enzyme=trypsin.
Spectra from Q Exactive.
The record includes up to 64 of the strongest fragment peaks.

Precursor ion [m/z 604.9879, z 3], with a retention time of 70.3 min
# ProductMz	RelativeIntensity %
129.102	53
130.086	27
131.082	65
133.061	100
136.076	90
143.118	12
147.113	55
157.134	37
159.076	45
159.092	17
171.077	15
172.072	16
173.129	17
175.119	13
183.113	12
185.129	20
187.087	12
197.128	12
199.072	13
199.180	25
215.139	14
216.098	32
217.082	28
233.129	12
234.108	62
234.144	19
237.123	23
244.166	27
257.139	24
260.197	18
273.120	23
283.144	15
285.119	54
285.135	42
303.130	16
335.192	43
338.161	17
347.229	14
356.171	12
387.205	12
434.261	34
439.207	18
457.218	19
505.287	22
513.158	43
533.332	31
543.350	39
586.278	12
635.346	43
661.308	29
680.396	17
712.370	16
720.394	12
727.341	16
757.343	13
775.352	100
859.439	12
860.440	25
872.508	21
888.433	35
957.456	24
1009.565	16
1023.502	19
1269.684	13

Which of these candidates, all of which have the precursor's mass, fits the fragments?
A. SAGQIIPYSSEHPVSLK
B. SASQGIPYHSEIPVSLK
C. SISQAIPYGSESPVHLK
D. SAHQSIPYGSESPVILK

B, namely SASQGIPYHSEIPVSLK.

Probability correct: 99%
Marked peaks: {"129.102": "y1-H2O", "130.086": "y1-NH3", "131.082": "a2", "136.076": "imm(Y)", "147.113": "y1", "159.076": "b2", "215.139": "y4-NH3++", "260.197": "y2", "273.120": "internal-SQG", "347.229": "y3", "505.287": "y9++", "543.350": "y5", "635.346": "y11++", "720.394": "y13++", "727.341": "internal-PYHSEI", "872.508": "y8", "1009.565": "y9", "1269.684": "y11"}